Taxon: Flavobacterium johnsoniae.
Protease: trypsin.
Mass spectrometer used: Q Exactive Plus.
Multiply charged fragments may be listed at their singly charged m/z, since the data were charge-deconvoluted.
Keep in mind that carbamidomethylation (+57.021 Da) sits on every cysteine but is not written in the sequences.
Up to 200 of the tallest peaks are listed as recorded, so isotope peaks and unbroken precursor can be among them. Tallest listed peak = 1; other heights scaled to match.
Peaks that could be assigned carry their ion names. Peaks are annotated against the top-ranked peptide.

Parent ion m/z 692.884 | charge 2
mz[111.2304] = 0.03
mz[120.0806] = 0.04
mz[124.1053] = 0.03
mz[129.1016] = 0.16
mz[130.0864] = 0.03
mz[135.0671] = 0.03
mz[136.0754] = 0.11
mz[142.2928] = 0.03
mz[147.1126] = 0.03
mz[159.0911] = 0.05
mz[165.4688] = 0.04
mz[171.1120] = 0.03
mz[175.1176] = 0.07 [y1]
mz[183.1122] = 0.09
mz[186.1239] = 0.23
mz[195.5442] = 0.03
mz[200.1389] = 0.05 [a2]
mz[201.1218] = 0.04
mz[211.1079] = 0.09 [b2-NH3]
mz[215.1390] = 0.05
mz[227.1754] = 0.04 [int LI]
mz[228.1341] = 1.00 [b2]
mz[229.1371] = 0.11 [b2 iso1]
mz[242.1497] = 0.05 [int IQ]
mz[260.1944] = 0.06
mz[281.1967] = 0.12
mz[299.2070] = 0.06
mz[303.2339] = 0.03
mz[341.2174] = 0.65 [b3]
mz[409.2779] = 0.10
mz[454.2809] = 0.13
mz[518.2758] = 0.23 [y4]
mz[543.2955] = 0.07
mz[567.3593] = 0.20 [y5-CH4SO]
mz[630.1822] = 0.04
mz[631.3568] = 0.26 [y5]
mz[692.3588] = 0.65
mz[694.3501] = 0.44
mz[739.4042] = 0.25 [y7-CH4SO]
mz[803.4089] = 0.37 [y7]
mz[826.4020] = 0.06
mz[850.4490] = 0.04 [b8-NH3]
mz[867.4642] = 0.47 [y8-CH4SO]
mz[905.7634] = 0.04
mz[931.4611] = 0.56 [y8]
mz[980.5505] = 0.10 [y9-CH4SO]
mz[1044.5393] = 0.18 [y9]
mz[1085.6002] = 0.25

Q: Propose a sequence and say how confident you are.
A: LNLIQGDIPVM(ox)R (almost certain)

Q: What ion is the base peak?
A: The signal at m/z 228.1341 corresponds to b2, namely the first 2 residues (LN), charge 1+.